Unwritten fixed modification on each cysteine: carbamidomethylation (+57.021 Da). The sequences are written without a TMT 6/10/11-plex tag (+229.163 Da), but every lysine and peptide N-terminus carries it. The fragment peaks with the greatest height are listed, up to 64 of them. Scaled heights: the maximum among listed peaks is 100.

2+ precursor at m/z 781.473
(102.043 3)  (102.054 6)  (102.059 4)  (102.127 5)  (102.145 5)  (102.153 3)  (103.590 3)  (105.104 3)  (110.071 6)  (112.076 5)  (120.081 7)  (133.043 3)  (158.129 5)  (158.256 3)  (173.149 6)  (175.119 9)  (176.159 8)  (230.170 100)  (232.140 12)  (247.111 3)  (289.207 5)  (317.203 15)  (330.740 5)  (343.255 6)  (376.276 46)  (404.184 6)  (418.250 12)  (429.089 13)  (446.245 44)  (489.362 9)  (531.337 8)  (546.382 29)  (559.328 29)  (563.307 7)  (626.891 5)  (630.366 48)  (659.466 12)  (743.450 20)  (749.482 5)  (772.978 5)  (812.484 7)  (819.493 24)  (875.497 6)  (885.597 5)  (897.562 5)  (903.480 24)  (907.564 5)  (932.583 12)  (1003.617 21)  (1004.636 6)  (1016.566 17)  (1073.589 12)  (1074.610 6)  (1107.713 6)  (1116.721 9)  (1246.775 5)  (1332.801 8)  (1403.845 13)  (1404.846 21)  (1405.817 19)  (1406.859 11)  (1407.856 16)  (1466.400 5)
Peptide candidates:
1. SELALCLGLK (confidence 0.99)
Modified residues: only the fixed ones | Calculated mass: 1560.9315 Da | Share of listed intensity explained: 63% | Bond coverage: 9 of 9 | Protein match: Secretagogin (Scgn, Q6R556) | Order not fixed by the main ion series: none
Peaks accounted for:
102.05,E immonium
133.04,C(cam) immonium
230.17,tag ion
289.21,a1
317.20,b1
376.28,y1
418.25,a2
446.25,b2
489.36,y2
531.34,a3
546.38,y3
559.33,b3
630.37,b4
659.47,y4
743.45,b5
819.49,y5
903.48,b6
932.58,y6
1003.62,y7
1016.57,b7
1073.59,b8

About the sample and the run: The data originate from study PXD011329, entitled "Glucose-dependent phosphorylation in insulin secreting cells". Organism of origin: Rattus norvegicus. The study asks how glucose stimulation changes protein phosphorylation and kinase activity over time in insulin-secreting rat beta-cells. INS-1E cells were exposed to high glucose (16.7 mM) or kept at low glucose (2.5 mM) for 5, 30 and 60 min. Samples were TMT10plex-multiplexed, so each run holds several conditions, and both phospho-enriched and non-enriched fractions were analysed. RIPA lysis, TCEP reduction, iodoacetamide alkylation, methanol/chloroform precipitation, trypsin/LysC digestion, TMT10plex labelling and pooling, TiO2 phosphopeptide enrichment; nano RP-LC MS/MS on an LTQ Orbitrap Elite with C18 PepMap columns. Conditions of this sample: strain: INS-1E; material: cell lysate; medium: Krebs-Ringer bicarbonate HEPES buffer; multiplexed conditions: high glucose 16.7 mM and low glucose 2.5 mM at 5, 30 and 60 min. Cleaved with trypsin. Source instrument: LTQ Orbitrap Elite.